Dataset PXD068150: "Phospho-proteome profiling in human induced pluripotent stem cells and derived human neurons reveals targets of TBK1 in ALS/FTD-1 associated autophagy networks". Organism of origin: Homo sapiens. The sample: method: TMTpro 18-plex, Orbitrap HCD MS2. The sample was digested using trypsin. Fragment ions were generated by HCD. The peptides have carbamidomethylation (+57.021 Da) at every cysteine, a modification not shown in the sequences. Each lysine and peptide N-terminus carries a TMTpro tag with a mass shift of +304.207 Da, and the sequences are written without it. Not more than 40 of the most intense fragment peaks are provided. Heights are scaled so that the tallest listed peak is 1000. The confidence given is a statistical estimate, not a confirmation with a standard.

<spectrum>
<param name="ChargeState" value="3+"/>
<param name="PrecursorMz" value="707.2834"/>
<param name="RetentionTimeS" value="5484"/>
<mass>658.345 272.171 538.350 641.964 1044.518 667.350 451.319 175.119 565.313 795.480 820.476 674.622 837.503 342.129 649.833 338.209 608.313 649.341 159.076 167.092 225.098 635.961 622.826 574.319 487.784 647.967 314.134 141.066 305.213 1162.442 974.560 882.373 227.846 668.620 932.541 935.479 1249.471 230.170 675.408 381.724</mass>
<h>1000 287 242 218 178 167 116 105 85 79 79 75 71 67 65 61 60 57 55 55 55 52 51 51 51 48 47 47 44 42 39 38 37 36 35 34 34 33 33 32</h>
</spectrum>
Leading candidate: SGS(ph)DS(ph)DDDDSHSK
Match probability: 0.35
Also possible: S(ph)GSDS(ph)DDDDSHSK - 0.25; S(ph)GS(ph)DSDDDDSHSK - 0.20; SGSDS(ph)DDDDS(ph)HSK - 0.05
Same sequence; the site is what is uncertain.
Protein match: Pre-mRNA-processing factor 40 homolog A (PRPF40A, O75400); Location: 830-842; Taxon: Homo sapiens
Labelled peaks under the best match:
* 538.350 = y(2)
* 451.319 = y(1)
* 674.622 = parent-H3PO4+++
* 338.209 = y(3)++
* 305.213 = whole tag
* 675.408 = y(3)
* 381.724 = y(4)++